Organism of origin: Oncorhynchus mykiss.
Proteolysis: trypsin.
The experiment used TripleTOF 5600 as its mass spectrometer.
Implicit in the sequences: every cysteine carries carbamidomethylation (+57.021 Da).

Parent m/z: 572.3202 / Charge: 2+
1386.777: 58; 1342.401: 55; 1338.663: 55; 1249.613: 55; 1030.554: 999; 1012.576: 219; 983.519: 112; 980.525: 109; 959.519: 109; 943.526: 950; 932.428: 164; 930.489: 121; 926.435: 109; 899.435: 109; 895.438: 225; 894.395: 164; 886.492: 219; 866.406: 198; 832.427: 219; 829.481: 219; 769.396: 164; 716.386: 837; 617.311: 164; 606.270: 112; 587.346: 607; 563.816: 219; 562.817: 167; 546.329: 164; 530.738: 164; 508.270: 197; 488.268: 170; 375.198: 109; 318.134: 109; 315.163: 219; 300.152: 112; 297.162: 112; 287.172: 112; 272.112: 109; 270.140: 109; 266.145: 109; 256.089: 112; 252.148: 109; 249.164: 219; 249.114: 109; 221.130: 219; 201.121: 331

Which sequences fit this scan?
ISGGLEVLAER
Certainty: 99%

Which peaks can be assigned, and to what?
1030.554 [y10] | 943.526 [y9] | 716.386 [y6] | 587.346 [y5] | 201.121 [b2] | 315.163 [b4] | 563.816 [precursor-NH3++] | 829.481 [y7] | 886.492 [y8] | 300.152 [int GLE] | 375.198 [y3]

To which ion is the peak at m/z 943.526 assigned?
m/z 943.526 is y9: the last 9 residues (GGLEVLAER), charge 1+.

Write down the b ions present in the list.
b2 and b4.

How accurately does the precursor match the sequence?
From the calculated m/z, 572.3220, an error of -3.2 ppm follows.

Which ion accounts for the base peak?
The ion y10 accounts for m/z 1030.554: the last 10 residues (SGGLEVLAER), charge 1+.